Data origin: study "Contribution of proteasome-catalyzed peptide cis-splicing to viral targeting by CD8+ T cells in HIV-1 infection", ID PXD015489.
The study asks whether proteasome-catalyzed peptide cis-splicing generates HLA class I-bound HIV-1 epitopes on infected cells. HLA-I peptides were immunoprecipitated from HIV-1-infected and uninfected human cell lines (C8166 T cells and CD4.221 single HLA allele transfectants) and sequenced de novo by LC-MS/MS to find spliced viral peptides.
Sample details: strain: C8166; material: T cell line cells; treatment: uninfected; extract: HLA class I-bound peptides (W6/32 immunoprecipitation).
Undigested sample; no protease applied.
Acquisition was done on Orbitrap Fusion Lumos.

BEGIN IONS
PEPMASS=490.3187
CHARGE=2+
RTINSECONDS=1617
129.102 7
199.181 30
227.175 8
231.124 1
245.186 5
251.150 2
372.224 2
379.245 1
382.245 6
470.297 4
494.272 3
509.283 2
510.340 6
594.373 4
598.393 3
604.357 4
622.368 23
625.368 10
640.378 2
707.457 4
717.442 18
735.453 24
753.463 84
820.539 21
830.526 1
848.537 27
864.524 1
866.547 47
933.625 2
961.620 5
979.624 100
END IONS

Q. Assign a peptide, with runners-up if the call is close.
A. IIKDKHIL - 99%

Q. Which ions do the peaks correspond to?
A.
199.181 → a2
227.175 → b2
245.186 → y2
251.150 → internal-HI
372.224 → internal-KDK
379.245 → internal-KHI
382.245 → y3
470.297 → b4
494.272 → internal-DKHI
509.283 → internal-KDKH
510.340 → y4
598.393 → b5
625.368 → y5
707.457 → a6
717.442 → b6-H2O
735.453 → b6
753.463 → y6
820.539 → a7
830.526 → b7-H2O
848.537 → b7
866.547 → y7

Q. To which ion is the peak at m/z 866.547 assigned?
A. The signal at m/z 866.547 corresponds to y7, namely the last 7 residues (IKDKHIL), charge 1+.